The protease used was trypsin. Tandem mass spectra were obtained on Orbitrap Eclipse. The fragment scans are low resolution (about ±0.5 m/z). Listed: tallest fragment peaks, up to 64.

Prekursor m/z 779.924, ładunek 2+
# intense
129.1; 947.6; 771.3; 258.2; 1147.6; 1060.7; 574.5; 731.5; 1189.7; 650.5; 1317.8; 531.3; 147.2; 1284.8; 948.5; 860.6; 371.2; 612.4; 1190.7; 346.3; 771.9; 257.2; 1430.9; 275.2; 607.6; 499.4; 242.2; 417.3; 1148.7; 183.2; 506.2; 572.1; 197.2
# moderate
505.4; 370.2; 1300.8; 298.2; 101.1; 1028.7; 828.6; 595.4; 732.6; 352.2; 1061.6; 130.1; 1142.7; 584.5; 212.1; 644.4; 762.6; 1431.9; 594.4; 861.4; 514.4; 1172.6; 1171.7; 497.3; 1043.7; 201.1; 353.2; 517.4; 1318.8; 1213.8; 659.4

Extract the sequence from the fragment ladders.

The precursor has m/z 779.924 and charge 2+, which gives a neutral mass of 1557.833 Da.

The y-ion series, read from the C-terminus, with a start of 19.018 (water plus a proton):
y1 147.2: +128.2 = K/Q
y2 275.2: +128.0 = K/Q
y3 346.3: +71.1 = A
y4 417.3: +71.0 = A
y5 531.3: +114.0 = N
y6 644.4: +113.1 = L/I
y7 731.5: +87.1 = S
y8 860.6: +129.1 = E
y9 947.6: +87.0 = S
y10 1060.7: +113.1 = L/I
y11 1189.7: +129.0 = E
y12 1317.8: +128.1 = K/Q
y13 1430.9: +113.1 = L/I
The whole peptide (MH+) lies 127.9 above the last y ion, matching K/Q

The b ladder begins at 1.007 (a proton) and is read from the N-terminus:
b2 242.2: +241.2 = a gap that could be K/Q + L/I
b3 370.2: +128.0 = K/Q
b4 499.4: +129.2 = E
b5 612.4: +113.0 = L/I
b7 828.6: +216.2 = a gap that could be D + T, or E + S
b9 1028.7: +200.1 = a gap that could be A + E, or L/I + S, or T + V
b10 1142.7: +114.0 = N
b11 1213.8: +71.1 = A
b12 1284.8: +71.0 = A
(MH+ - H2O) less the final b ion: 256.0 = tentatively K/Q + K/Q

The match is KLQELSESLNAAQK (calculated mass 1557.836 Da). Caveat: nothing in these steps tells L from I or K from Q.

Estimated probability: 99%
Ion assignments: 101.1 (a1), 129.1 (y1-H2O), 147.2 (y1), 242.2 (b2), 257.2 (y2-H2O), 275.2 (y2), 346.3 (y3), 370.2 (b3), 417.3 (y4), 499.4 (b4), 514.4 (y5-NH3), 531.3 (y5), 572.1 (b10 2+), 584.5 (a5), 594.4 (b5-H2O), 595.4 (b5-NH3 or y11 2+), 607.6 (b11 2+), 612.4 (b5), 644.4 (y6), 650.5 (y12-H2O 2+), 659.4 (y12 2+), 731.5 (y7), 732.6 (y7 isotope), 771.3 (p-H2O 2+), 828.6 (b7), 860.6 (y8), 861.4 (y8 isotope), 947.6 (y9), 948.5 (y9 isotope), 1028.7 (b9), 1043.7 (y10-NH3), 1060.7 (y10), 1061.6 (y10 isotope), 1142.7 (b10), 1172.6 (y11-NH3), 1189.7 (y11), 1190.7 (y11 isotope), 1213.8 (b11), 1284.8 (b12), 1317.8 (y12), 1318.8 (y12 isotope), 1430.9 (y13), 1431.9 (y13 isotope)